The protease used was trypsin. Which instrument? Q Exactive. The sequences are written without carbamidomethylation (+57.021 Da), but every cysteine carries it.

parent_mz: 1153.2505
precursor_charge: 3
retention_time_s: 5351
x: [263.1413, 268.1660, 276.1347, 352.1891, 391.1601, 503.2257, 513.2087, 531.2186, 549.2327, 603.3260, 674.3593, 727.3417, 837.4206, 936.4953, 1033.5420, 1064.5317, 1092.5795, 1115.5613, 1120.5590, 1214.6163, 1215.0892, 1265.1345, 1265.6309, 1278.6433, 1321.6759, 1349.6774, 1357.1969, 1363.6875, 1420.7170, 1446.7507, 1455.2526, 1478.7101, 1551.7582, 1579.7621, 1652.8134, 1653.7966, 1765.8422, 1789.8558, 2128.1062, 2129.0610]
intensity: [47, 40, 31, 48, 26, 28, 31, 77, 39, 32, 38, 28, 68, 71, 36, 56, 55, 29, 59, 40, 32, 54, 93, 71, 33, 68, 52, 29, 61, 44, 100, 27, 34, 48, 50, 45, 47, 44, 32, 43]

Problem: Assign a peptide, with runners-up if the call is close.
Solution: FGAN(deam)GTPVALTAQTPLQHTMAAGEGVVYASVQNR [secure, 98%]

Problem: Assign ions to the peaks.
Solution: int. VY (263.1413), int. PVA (268.1660), b3 (276.1347), b4 (391.1601), b6-18 (531.2186), b6 (549.2327), y5 (603.3260), y6 (674.3593), b8-18 (727.3417), y7 (837.4206), y8 (936.4953), y20^2 (1064.5317), y10 (1092.5795), y23^2 (1214.6163), y24^2 (1265.1345), y24^2 M+1 (1265.6309), y12 (1278.6433), y25^2 (1321.6759), y13 (1349.6774), y26^2 (1357.1969), y14 (1420.7170), y28-17^2 (1446.7507), y28^2 (1455.2526), y15 (1551.7582), y16 (1652.8134), y17 (1789.8558)

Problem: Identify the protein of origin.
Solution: Lipoprotein (MXAN_2660, Q1D8Z4), residues 524 to 557.

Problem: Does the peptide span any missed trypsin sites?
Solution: The peptide contains none.

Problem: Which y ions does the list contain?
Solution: y5, y6, y7, y8, y10, y12, y13, y14, y15, y16, y17, y20, y23, y24, y25, y26 and y28.

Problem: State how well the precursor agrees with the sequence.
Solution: Expected m/z 1153.2438; deviation +5.8 ppm.